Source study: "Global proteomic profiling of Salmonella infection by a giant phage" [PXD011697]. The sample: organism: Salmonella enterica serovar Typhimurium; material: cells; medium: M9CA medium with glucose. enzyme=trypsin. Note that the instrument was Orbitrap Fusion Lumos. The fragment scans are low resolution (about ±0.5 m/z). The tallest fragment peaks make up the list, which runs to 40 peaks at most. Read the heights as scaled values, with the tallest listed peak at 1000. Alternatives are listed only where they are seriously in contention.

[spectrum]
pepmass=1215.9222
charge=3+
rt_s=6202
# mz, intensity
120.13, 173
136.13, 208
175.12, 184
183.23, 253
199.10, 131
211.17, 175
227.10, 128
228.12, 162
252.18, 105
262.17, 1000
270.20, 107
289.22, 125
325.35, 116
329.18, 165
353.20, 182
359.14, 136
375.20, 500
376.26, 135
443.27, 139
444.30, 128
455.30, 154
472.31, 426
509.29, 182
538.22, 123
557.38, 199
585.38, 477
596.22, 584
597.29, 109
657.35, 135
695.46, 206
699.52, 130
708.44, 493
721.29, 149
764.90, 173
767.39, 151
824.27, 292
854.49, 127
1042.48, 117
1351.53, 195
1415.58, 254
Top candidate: FNLPIPTATGGATQSGYLTLNLPEM[Oxidation]W[Dioxidation]EVSGYNR
Assignment confidence: 40%
Measured neutral mass: 3644.745 Da
Fragment matches: 120.13: imm. F | 136.13: imm. Y | 175.12: y1 | 262.17: b2 | 289.22: y2 | 375.20: b3 | 376.26: b3 M+1 | 455.30: b4-NH3 | 472.31: b4 | 509.29: y4 | 557.38: a5 | 585.38: b5 | 596.22: y5 | 597.29: y5 M+1 | 695.46: y6 | 708.44: y11(2+) | 764.90: y12(2+) | 824.27: y7 | 854.49: b8 | 1042.48: y8 | 1415.58: y11